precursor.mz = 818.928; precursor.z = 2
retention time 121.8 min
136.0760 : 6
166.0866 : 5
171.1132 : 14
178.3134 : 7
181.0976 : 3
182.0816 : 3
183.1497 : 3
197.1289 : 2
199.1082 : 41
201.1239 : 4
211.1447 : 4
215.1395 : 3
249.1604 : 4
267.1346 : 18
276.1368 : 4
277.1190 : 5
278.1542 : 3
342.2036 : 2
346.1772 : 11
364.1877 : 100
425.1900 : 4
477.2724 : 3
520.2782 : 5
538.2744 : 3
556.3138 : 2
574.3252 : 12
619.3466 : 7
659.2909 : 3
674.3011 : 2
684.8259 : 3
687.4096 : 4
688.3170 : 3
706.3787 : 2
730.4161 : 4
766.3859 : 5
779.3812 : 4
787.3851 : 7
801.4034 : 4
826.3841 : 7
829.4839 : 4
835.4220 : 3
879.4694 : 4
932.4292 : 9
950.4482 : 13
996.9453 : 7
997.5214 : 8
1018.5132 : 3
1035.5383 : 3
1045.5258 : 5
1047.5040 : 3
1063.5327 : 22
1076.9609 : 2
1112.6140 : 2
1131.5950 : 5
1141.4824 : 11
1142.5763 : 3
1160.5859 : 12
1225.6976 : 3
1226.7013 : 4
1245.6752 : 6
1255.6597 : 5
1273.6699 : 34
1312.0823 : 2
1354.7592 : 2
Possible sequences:
1. IYKN[Deamidated]VSEDLPLPTF (good, 95%)
Molecular formula: C77H117N15O24; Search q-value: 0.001; Source protein: Cholesteryl ester transfer protein (CETP, P11597); Location: 254-267; Taxon: Homo sapiens; Order taken from the database: I1-N4
Marked peaks: 136.0760 imm Y; 166.0866 y1; 171.1132 PT-CO internal; 181.0976 PT-H2O internal; 183.1497 LP-CO internal; 199.1082 PT internal; 211.1447 LP internal; 249.1604 a2; 267.1346 y2; 346.1772 y3-H2O; 364.1877 y3; 477.2724 y4; 520.2782 b4; 556.3138 y5-H2O; 574.3252 y5; 619.3466 b5; 687.4096 y6; 706.3787 b6; 835.4220 b7; 950.4482 b8; 1018.5132 y9; 1035.5383 a9; 1045.5258 b9-H2O; 1063.5327 b9; 1142.5763 b10-H2O; 1160.5859 b10; 1245.6752 a11; 1255.6597 b11-H2O; 1273.6699 b11

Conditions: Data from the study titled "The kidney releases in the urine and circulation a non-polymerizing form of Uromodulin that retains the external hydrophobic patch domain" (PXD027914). Organism: Homo sapiens. Sample conditions: method: Orbitrap Fusion Lumos, chymotrypsin digest, EThcD. The proteins were cleaved with chymotrypsin. Method used for fragmentation: HCD.